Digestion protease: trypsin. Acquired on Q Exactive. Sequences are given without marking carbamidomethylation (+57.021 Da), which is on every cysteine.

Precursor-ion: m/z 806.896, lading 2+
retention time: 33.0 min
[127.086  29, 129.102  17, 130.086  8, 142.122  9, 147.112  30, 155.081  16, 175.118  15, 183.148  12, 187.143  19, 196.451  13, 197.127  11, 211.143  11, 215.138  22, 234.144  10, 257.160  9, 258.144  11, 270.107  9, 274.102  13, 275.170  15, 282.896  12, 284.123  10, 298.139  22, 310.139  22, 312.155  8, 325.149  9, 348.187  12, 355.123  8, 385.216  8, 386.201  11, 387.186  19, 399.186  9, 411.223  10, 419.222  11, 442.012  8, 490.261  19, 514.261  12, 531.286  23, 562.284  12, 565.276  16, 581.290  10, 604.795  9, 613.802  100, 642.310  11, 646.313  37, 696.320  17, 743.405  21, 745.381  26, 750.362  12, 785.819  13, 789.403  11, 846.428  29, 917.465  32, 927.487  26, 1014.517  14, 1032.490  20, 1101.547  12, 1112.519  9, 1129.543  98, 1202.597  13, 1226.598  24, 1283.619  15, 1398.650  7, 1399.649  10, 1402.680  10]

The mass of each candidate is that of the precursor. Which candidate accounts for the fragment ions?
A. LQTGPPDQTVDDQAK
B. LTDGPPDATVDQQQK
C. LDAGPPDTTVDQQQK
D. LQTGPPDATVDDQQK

(B)
b and y ions that find a matching peak: 2 for A, 19 for B, 7 for C and 3 for D.

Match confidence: secure, 99%
Fragment assignments: {"y1": 147.11, "y2": 275.17, "y4": 531.29, "y5": 646.31, "y6": 745.38, "y7": 846.43, "y8": 917.47, "y9": 1032.49, "y10": 1129.54, "y10^2": 565.28, "y11": 1226.60, "y11^2": 613.80, "y12": 1283.62, "y12^2": 642.31, "y13": 1398.65, "b2": 215.14, "b4": 387.19, "b6": 581.29, "b7": 696.32, "y1-H2O": 129.10, "y1-NH3": 130.09, "y2-H2O": 257.16, "y2-NH3": 258.14, "y3-H2O": 385.22, "y3-NH3": 386.20, "y4-NH3": 514.26, "y10-NH3": 1112.52, "y11-H2O^2": 604.80, "b2-H2O": 197.13, "b3-H2O": 312.16, "a2": 187.14, "internal GP-CO": 127.09, "internal GP": 155.08, "internal DGP": 270.11, "internal TDG": 274.10, "internal PDA": 284.12, "internal PPD": 310.14, "y13 M+1": 1399.65}